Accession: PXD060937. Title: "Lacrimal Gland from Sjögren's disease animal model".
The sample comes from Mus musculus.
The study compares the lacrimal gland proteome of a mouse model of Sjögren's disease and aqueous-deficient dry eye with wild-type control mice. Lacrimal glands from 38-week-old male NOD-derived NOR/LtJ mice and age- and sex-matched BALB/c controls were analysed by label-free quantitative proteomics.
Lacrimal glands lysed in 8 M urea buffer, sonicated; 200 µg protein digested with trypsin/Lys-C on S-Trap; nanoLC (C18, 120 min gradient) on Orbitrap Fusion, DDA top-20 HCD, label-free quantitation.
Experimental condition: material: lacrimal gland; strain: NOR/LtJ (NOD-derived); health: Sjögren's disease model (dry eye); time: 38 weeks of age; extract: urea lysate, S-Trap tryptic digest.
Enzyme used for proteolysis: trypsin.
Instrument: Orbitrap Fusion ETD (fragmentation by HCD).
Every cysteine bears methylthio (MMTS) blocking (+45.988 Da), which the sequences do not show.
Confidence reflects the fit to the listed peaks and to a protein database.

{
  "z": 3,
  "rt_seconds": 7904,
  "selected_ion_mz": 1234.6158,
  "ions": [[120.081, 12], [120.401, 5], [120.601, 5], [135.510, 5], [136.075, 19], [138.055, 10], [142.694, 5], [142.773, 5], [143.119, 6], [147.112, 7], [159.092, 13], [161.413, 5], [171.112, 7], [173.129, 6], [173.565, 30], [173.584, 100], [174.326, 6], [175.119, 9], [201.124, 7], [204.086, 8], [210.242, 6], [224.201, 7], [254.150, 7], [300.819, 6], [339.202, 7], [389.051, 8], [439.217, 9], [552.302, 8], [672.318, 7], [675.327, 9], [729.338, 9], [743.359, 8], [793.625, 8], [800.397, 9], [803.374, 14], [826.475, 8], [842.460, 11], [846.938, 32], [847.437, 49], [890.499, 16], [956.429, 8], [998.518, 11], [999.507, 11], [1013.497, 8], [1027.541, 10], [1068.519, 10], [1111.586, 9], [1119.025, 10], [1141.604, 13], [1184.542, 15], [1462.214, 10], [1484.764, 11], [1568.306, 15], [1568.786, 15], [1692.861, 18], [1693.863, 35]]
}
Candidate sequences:
1. AVDWWALGVLIYEMAAGYPPFFADQPIQIYEK: 90%
Elemental formula: C180H253N37O46S; Monoisotopic mass: 3700.8316 Da; Precursor error: -1.6 ppm; Share of listed intensity explained: 37%; Precursor neutral mass: 3700.826 Da; Order not shown by the fragments: A1-V2, D3-A6, L7-V9, I11-Y18, P19-Q25, P26-Q28, Y30-E31
Labelled peaks:
| m/z | ion |
|---|---|
| 147.112 | y1 +K |
| 439.217 | y3 +YE |
| 552.302 | y4 +I |
| 890.499 | y7 +PIQ |
| 1692.861 | y14 |
| 846.938 | y14++ |
| 171.112 | b2 +AV |
| 729.338 | b6 |
| 998.518 | b9 +LGV |
| 1111.586 | b10 +L |
| 143.119 | a2 |
| 339.202 | internal QPI |
| 120.081 | imm F |
| 136.075 | imm Y |
| 159.092 | imm W |
| 847.437 | y14++ isotope |
| 1693.863 | y14 isotope |